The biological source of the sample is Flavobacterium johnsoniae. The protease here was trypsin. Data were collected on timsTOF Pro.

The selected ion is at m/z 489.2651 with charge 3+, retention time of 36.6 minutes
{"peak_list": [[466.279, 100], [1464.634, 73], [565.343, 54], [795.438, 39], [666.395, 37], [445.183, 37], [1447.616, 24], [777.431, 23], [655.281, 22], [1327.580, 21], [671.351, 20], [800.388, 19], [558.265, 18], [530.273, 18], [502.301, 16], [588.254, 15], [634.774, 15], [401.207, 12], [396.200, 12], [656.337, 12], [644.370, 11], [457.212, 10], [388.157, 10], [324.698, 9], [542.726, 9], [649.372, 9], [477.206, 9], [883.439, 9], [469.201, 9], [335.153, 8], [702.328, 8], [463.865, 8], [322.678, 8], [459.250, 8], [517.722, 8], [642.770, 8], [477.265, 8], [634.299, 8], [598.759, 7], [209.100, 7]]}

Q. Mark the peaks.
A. y3 +YKR 466.279, y4 +V 565.343, y5 +T 666.395, y6 +E 795.438, b4 445.183, b5 +L 558.265, b6 +I 671.351, b7 +E 800.388, y5-17 649.372, y5-18(2+) 324.698, y6-18 777.431, y8-18(2+) 502.301, b8-18 883.439, a5 530.273

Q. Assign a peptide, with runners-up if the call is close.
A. GSHYLIETVYKR (prob. 99%)

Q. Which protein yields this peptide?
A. ABC-type Fe3+/spermidine/putrescine transport systems, ATPase components (SAMN05444388_103240, A0A1M7DJL4), residues 281 to 292 (not unique: other genes encoding it, 1).

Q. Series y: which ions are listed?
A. y3, y4, y5 and y6.

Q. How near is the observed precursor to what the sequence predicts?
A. m/z calculated: 489.2648. Resulting error: +0.7 ppm.